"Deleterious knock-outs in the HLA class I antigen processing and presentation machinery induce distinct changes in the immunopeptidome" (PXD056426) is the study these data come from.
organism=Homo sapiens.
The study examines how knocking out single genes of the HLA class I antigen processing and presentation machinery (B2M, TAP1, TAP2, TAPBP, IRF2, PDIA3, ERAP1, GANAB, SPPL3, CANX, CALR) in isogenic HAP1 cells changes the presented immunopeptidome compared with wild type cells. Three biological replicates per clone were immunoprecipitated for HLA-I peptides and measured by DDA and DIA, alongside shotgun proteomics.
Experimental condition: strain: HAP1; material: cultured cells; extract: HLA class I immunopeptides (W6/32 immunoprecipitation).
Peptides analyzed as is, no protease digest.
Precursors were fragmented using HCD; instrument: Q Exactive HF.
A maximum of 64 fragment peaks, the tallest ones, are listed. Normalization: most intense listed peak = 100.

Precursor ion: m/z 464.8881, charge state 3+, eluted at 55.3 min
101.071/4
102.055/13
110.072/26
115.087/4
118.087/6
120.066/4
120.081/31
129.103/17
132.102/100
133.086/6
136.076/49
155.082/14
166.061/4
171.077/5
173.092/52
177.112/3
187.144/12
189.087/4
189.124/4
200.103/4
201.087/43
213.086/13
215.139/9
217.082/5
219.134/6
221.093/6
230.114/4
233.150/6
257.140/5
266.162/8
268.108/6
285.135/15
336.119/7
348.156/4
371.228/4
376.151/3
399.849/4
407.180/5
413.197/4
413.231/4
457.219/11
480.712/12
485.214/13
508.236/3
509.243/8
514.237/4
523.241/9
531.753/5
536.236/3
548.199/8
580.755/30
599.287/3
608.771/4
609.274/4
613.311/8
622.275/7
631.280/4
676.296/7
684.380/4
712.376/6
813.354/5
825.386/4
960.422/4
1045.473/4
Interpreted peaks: [(132.102, "y1"), (233.150, "y2"), (201.087, "b2"), (348.156, "b3"), (485.214, "b4"), (613.311, "b5"), (825.386, "b7"), (413.197, "b7^2+"), (1045.473, "b9"), (523.241, "b9^2+"), (580.755, "b10^2+"), (631.280, "b11^2+"), (215.139, "y2-18"), (514.237, "b9-18^2+"), (622.275, "b11-18^2+"), (173.092, "a2"), (457.219, "a4"), (189.087, "int DT-28"), (213.086, "int PD"), (217.082, "int DT"), (221.093, "int YG"), (257.140, "int FH-28"), (266.162, "int HK"), (285.135, "int FH"), (336.119, "int DYG"), (376.151, "int PDY"), (413.231, "int FHK"), (548.199, "int PDYGD"), (102.055, "immonium E"), (110.072, "immonium H"), (120.081, "immonium F"), (136.076, "immonium Y")]
Peptide: AEFHKPDYGDTI
Probability: 0.60
Other candidates: AEFHKPDYGDTL (prob. 0.40)